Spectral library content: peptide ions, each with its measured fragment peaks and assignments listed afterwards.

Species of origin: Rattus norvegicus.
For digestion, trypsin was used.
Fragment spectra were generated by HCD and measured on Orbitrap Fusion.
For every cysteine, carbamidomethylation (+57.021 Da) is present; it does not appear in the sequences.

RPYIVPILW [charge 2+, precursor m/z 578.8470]
120.081(1); 132.081(1); 141.102(2); 146.060(4); 159.092(15) imm(W);
183.149(6) internal-PI-CO; 188.071(89); 205.097(61) y1; 205.116(1); 211.144(8) internal-PI;
279.134(11); 315.191(8) b5^2+; 318.181(35) y2; 324.229(5) internal-PIL; 363.718(17) b6^2+;
502.313(2) a4; 528.319(4) y4; 530.309(9) b4; 569.840(1) prec-H2O^2+; 570.337(1) prec-NH3^2+;
601.382(8) a5; 627.364(2); 629.376(50) b5; 726.430(2) b6; 794.492(2);
811.518(47) a7; 822.486(1) b7-NH3; 823.506(1); 838.523(3); 839.513(100) b7;
907.579(2); 908.594(2); 924.602(39) a8; 924.838(1); 934.584(1) b8-H2O;
935.576(2) b8-NH3; 952.597(70) b8
ID confidence: 0.99